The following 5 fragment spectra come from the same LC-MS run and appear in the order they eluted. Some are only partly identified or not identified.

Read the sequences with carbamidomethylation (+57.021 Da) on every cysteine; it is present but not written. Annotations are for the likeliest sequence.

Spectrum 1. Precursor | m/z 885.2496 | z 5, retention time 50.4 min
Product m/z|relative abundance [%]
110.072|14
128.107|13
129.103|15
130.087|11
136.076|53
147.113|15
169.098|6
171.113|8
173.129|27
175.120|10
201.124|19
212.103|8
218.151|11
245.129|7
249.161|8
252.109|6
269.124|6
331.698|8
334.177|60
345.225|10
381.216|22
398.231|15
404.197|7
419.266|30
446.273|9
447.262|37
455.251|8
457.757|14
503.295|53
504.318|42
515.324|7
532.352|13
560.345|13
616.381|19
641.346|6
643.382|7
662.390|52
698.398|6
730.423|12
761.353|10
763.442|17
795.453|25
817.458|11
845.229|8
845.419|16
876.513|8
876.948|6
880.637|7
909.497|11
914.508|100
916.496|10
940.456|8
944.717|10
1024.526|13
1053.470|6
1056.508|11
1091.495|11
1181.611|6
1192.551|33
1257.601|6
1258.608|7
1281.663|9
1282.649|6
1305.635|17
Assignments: {"175.120": "y1 +R", "345.225": "y3 +GL", "446.273": "y4 +T", "503.295": "y5 +G", "616.381": "y6 +L", "730.423": "y7 +N", "817.458": "y8 +S", "914.508": "y9 +P", "457.757": "y9²⁺", "171.113": "b2 +GL", "334.177": "LGY internal", "447.262": "LGYI internal", "136.076": "imm. Y"}
Interpretation: GLKEVERLIQERGWEFMWNERLGYILTCPSNLGTGLR picked at isotope +1, 45%; GLKEVERLIQERGWEFMWN[+0.9840]ERLGYILTCPSNLGTGLR, 20%; GLKEVERLIQ[+0.9840]ERGWEFMWNERLGYILTCPSNLGTGLR, 20%

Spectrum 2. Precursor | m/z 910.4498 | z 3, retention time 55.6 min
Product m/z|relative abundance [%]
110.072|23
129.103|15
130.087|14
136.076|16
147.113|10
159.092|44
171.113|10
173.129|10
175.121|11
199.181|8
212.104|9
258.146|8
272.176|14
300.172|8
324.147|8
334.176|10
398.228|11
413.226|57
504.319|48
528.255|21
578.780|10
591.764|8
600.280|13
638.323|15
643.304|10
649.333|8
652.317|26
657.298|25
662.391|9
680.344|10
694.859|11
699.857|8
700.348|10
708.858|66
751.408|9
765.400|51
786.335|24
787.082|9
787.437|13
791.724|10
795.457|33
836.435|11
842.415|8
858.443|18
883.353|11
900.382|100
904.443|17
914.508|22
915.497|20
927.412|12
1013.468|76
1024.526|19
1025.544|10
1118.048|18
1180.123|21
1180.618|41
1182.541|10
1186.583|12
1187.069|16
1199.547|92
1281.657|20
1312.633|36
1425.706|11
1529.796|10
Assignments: {"175.121": "y1 +R", "413.226": "y3 +HT", "528.255": "y4 +D", "657.298": "y5 +E", "786.335": "y6 +E", "900.382": "y7 +N", "1013.468": "y8 +I", "1199.547": "y9 +W", "600.280": "y9²⁺", "1312.633": "y10 +I", "1425.706": "y11 +L", "883.353": "y7-NH3", "591.764": "y9-NH3²⁺", "700.348": "b11-H2O²⁺", "904.443": "prec-H2O³⁺", "272.176": "IW-CO internal", "300.172": "IW internal", "324.147": "WH internal", "110.072": "imm. H", "136.076": "imm. Y", "159.092": "imm. W"}
Interpretation: [+42.0106]-GIWHNYDKTFLIWINEEDHTR, 65%; GIWHNYDK[+42.0106]TFLIWINEEDHTR, 30%
The peaks do not settle the modification site.

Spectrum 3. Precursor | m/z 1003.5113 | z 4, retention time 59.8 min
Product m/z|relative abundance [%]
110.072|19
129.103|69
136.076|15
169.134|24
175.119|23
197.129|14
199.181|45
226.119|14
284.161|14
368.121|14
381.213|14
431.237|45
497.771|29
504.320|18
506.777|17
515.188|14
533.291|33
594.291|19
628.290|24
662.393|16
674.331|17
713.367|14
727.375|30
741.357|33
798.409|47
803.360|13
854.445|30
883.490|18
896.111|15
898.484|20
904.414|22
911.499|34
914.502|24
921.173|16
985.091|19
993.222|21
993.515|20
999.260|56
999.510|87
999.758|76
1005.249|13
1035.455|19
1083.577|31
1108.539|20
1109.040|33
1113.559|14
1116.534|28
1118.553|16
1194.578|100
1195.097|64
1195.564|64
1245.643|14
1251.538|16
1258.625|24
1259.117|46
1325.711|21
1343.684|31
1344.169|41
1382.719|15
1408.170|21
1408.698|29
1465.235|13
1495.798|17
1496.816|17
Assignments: {"175.119": "y1 +R", "431.237": "y3 +QQ", "674.331": "y5 +QD", "803.360": "y6 +E", "904.414": "y7 +T", "1035.455": "y8 +M", "1251.538": "y10 +SE", "1108.539": "y18²⁺", "1194.578": "y20²⁺ +GD", "1258.625": "y21²⁺ +K", "1343.684": "y23²⁺ +GL", "896.111": "y23³⁺", "1408.170": "y24²⁺ +E", "727.375": "b6", "798.409": "b7 +A", "911.499": "b8 +I", "506.777": "b9²⁺ +T", "1083.577": "b10 +A", "1325.711": "b12 +LE", "1382.719": "b13 +G", "1495.798": "b14 +L", "898.484": "b17²⁺ +KGD", "497.771": "b9-H2O²⁺", "533.291": "b10-H2O²⁺", "999.260": "prec-NH3⁴⁺", "136.076": "imm. Y", "999.510": "prec-NH3⁴⁺ 13C", "999.758": "prec-NH3⁴⁺ 13C2", "1109.040": "y18²⁺ 13C", "1259.117": "y21²⁺ 13C"}
Interpretation: REVENVAITALEGLKGDLAGRYYKLSEMTEQDQQR, 99%
PTMs: none | Calculated mass: 4010.0167 Da

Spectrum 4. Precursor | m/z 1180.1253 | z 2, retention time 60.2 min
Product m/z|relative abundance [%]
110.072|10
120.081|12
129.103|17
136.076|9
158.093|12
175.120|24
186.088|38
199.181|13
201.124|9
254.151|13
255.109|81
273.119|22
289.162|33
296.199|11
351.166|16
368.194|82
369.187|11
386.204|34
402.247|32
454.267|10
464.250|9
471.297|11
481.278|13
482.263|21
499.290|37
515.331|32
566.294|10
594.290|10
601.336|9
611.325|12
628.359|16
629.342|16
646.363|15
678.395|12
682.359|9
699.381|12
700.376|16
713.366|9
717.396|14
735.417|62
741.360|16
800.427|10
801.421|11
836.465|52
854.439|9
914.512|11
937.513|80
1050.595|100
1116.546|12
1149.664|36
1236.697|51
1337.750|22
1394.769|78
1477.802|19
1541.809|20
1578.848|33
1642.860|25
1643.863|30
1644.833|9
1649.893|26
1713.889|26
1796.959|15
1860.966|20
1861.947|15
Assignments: {"175.120": "y1 +R", "289.162": "y2 +N", "402.247": "y3 +L", "515.331": "y4 +L", "678.395": "y5 +Y", "735.417": "y6 +G", "836.465": "y7 +T", "937.513": "y8 +T", "1050.595": "y9 +L", "1149.664": "y10 +V", "1236.697": "y11 +S", "1337.750": "y12 +T", "1394.769": "y13 +G", "1541.809": "y14 +M[+15.9949]", "1642.860": "y15 +T", "1713.889": "y16 +A", "1860.966": "y17 +F", "186.088": "b2 +NA", "273.119": "b3 +S", "386.204": "b4 +L", "499.290": "b5 +L", "646.363": "b6 +F", "717.396": "b7 +A", "1477.802": "y14-CH4SO", "1578.848": "y15-CH4SO", "1649.893": "y16-CH4SO", "1796.959": "y17-CH4SO", "255.109": "b3-H2O", "368.194": "b4-H2O", "481.278": "b5-H2O", "482.263": "b5-NH3", "699.381": "b7-H2O", "700.376": "b7-NH3", "800.427": "b8-H2O", "801.421": "b8-NH3", "158.093": "a2", "471.297": "a5", "201.124": "SL internal", "120.081": "imm. F", "136.076": "imm. Y", "1643.863": "y15 13C"}
Interpretation: NASLLFATM[+15.9949]GTSVLTTGYLLNR, 99%
PTMs: oxidation on M9 | Calculated mass: 2358.2253 Da

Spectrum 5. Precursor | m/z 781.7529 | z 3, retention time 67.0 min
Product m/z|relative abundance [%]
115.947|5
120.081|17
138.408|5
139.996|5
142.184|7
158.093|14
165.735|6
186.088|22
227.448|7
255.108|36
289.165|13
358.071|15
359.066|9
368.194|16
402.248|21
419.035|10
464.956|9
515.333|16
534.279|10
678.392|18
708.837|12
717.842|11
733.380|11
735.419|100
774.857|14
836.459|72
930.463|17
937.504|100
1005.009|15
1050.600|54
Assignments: {"289.165": "y2 +NR", "402.248": "y3 +L", "515.333": "y4 +L", "678.392": "y5 +Y", "735.419": "y6 +G", "836.459": "y7 +T", "937.504": "y8 +T", "1050.600": "y9 +L", "186.088": "b2 +NA", "255.108": "b3-H2O", "368.194": "b4-H2O", "158.093": "a2", "120.081": "imm. F"}
Interpretation: NASLLFATMGTSVLTTGYLLNR, 90%
PTMs: none | Calculated mass: 2342.2304 Da

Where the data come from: The sample under study is from Homo sapiens. Enzyme: trypsin. How were the ions fragmented? By HCD.